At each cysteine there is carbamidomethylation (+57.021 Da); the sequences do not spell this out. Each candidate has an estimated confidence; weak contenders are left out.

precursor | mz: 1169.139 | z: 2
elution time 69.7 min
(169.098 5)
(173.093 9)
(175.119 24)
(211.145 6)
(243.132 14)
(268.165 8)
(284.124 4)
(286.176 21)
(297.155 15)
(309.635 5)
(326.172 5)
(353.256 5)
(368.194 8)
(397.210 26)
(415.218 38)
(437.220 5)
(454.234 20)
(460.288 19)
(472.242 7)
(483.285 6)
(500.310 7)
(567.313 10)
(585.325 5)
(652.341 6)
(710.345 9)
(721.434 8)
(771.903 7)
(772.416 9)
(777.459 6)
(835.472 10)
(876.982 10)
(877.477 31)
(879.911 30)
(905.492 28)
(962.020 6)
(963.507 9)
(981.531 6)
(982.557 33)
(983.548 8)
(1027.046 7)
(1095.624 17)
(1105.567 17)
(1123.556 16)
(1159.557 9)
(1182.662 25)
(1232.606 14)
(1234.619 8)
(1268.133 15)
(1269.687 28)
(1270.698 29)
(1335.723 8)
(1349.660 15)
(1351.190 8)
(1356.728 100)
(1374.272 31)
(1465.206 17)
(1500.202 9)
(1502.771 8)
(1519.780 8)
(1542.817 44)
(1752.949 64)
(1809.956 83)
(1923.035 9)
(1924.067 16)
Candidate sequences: {"TAIELGPLWSSSLFNTGFLKR": "very strong, 99%"}
Modifications: none; Formula: C109H169N27O30; Calculated mass: 2336.2529 Da; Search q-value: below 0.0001; Source protein: tRNA (guanine(27)-N(2))-dimethyltransferase (TRMT1L, Q7Z2T5); Location: 523-543; Order taken from the database: T1-A2, P7-L8, T16-K20
Assigned peaks:
- b2, 173.093
- y1, 175.119
- internal PL, 211.145
- internal IE, 243.132
- b3-H2O, 268.165
- b3, 286.176
- b4-H2O, 397.210
- b4, 415.218
- b6-H2O, 567.313
- b6, 585.325
- y6, 721.434
- y13++, 771.903
- b8-H2O, 777.459
- y7, 835.472
- y15++, 876.982
- y16++, 905.492
- y17++, 962.020
- b9, 981.531
- y8, 982.557
- y9, 1095.624
- y10, 1182.662
- y11, 1269.687
- y11 M+1, 1270.698
- y12, 1356.728
- b14, 1502.771
- y13, 1542.817
- y15, 1752.949
- y16, 1809.956
- y17, 1923.035

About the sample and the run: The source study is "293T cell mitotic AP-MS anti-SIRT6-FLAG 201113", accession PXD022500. The sample originates from Homo sapiens. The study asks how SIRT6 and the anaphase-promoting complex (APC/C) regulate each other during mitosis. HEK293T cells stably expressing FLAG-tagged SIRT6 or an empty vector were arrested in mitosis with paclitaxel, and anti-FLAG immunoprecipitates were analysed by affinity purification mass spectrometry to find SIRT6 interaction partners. Sample details: strain: HEK293T; material: cells; treatment: paclitaxel (mitotic arrest); time: mitosis; medium: DMEM with 10% fetal bovine serum; extract: anti-FLAG immunoprecipitation, in-gel digest. The digestion used trypsin. Fragmentation: HCD; instrument: Q Exactive HF.